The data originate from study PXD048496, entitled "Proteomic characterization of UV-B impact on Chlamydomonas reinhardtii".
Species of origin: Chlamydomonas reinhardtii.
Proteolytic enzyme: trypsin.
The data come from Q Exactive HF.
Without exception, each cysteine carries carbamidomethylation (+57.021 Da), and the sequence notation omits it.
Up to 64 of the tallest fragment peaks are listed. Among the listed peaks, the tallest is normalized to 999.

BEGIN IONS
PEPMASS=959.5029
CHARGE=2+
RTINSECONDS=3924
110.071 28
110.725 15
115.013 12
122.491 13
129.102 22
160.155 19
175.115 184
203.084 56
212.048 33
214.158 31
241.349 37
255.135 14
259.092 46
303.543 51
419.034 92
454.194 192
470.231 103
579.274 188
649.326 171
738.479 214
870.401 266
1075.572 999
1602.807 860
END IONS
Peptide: MAIPTESLGTETLLNTAR (prob. 0.60)
Precursor neutral mass: 1916.991 Da
Annotated peaks:
y10: 1075.57
y15: 1602.81
b2: 203.08